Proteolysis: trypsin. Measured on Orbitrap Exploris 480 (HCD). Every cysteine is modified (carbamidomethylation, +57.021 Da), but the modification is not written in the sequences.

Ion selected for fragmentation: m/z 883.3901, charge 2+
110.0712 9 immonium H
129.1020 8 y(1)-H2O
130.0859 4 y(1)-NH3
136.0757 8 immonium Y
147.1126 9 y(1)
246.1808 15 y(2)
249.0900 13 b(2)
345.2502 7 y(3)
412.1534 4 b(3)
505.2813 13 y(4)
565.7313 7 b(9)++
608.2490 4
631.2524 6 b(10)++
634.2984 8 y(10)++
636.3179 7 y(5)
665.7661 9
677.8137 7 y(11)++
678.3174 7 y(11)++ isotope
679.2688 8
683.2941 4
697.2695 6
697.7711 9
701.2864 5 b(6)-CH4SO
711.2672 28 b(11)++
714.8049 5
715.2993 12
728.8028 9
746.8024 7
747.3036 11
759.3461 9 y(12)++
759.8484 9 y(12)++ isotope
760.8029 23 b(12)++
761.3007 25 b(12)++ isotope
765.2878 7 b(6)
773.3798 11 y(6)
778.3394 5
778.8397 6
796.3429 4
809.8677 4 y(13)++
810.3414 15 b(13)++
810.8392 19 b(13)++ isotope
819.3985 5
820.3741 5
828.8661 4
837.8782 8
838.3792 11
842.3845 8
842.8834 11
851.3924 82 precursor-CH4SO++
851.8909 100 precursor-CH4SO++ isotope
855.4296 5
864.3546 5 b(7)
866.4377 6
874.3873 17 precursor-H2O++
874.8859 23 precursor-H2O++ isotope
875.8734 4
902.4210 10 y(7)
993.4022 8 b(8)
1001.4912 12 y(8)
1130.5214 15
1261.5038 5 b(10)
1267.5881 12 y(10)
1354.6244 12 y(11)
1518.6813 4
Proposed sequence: M(ox)TYSHEVEHMCVVK - high
Modifications: oxidation on M1
Formula: C74H116N20O24S3
Monoisotopic mass: 1764.7633 Da
Precursor error: +1.3 ppm
Share of listed intensity explained: 75%
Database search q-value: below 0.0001
Measured neutral mass: 1764.766 Da